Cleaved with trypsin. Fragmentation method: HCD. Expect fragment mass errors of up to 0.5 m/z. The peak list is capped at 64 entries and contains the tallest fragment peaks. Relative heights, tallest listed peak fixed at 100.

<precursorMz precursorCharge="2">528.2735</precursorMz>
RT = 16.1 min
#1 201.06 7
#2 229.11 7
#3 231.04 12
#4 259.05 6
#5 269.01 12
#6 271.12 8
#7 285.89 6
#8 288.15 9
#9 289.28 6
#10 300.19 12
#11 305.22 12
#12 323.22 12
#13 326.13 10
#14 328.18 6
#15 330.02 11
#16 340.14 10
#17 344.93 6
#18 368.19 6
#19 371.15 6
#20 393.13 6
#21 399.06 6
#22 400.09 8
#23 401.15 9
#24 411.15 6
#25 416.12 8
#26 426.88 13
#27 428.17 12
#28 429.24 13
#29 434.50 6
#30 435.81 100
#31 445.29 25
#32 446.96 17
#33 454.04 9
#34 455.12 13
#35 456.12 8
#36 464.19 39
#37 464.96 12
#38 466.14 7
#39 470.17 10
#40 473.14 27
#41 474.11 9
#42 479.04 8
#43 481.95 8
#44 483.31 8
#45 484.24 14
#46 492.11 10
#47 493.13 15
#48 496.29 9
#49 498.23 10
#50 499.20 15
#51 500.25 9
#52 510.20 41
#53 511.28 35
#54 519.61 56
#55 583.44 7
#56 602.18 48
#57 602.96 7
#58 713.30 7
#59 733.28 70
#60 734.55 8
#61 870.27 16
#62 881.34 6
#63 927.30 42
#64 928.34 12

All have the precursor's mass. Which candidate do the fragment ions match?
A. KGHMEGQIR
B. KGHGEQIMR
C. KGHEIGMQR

A, which is KGHMEGQIR. b and y ions with a match: 13 for A, 7 for B and 8 for C.

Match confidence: confident
Interpreted peaks: 271.12 [y2-NH3]; 288.15 [y2]; 399.06 [y3-NH3]; 416.12 [y3]; 435.81 [y7++]; 454.04 [b4]; 455.12 [y4-H2O or y8-H2O++]; 464.19 [y8++]; 473.14 [y4]; 474.11 [y4 M+1]; 519.61 [precursor-H2O++]; 602.18 [y5]; 733.28 [y6]; 870.27 [y7]; 881.34 [b8]; 927.30 [y8]; 928.34 [y8 M+1]